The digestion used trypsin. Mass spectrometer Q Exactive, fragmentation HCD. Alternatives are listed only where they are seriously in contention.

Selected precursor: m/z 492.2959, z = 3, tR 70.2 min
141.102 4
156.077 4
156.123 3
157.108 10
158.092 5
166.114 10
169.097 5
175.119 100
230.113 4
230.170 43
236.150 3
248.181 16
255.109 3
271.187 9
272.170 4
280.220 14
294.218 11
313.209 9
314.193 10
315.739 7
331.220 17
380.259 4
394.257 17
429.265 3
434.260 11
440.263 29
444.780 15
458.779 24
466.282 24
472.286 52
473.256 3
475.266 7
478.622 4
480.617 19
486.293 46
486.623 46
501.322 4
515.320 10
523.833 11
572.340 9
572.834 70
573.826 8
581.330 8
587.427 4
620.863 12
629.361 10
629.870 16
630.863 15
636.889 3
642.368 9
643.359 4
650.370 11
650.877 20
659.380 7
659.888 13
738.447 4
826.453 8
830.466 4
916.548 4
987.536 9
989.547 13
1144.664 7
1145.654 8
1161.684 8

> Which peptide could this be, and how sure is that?
  (tmt)-K(tmt)AEELDRR [98%]

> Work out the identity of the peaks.
- 157.11: y1-H2O
- 158.09: y1-NH3
- 166.11: y2²⁺
- 175.12: y1
- 230.17: whole tag
- 294.22: b1²⁺
- 313.21: y2-H2O
- 314.19: y2-NH3
- 331.22: y2
- 394.26: b3²⁺
- 458.78: b4²⁺
- 486.29: p-H2O³⁺
- 486.62: p-NH3³⁺
- 515.32: b5²⁺
- 572.83: b6²⁺
- 587.43: b1
- 642.37: b7-NH3²⁺
- 916.55: b4
- 1144.66: b6

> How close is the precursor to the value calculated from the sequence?
From the calculated m/z, 492.2963, an error of -0.7 ppm follows.

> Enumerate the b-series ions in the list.
b1, b3, b4, b5 and b6.